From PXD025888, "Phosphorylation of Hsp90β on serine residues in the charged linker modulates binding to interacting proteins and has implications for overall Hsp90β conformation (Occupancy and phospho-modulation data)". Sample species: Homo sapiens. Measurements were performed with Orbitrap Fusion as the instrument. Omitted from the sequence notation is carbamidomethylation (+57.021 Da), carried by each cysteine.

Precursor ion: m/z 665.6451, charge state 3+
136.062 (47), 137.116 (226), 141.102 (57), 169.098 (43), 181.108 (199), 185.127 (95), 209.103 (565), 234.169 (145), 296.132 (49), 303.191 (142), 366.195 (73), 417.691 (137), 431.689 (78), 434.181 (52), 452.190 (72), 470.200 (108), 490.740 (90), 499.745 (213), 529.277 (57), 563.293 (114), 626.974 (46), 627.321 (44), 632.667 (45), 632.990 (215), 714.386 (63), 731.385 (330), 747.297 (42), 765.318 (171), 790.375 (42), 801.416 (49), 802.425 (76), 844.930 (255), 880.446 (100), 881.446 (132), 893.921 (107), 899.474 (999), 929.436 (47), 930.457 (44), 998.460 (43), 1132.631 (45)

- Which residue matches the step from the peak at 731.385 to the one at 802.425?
  Difference 71.040, in line with alanine (A) (residue mass 71.037).

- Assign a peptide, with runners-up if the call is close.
  HASSSPES[Phospho]PK[Label:13C(6)15N(2)]PAPAPGSHR[Label:13C(6)15N(4)]
Reliability: 95%

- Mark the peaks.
  185.127 = y_1 | 563.293 = y_5 | 731.385 = y_7 | 366.195 = y_7++ | 802.425 = y_8 | 899.474 = y_9 | 1132.631 = y_11 | 893.921 = y_17++ | 929.436 = y_18++ | 209.103 = b_2 | 296.132 = b_3 | 470.200 = b_5 | 714.386 = y_14-H3PO4++ | 801.416 = y_16-H3PO4++ | 844.930 = y_17-H3PO4++ | 880.446 = y_18-H3PO4++ | 452.190 = b_5-H2O | 431.689 = b_9-H3PO4++ | 499.745 = b_10-H3PO4++ | 181.108 = a_2 | 632.990 = parent-H3PO4+++ | 141.102 = internal-PA-CO | 169.098 = internal-PA | 234.169 = internal-PK[Label:13C(6)15N(2)]

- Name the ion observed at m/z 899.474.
  The ion y_9 accounts for m/z 899.474: the last 9 residues (PAPAPGSHR), charge 1+.

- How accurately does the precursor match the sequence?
  Calculated m/z: 665.6448; error: +0.4 ppm.

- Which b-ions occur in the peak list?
  b2, b3 and b5.

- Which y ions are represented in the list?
  y1, y5, y7, y8, y9, y11, y17 and y18.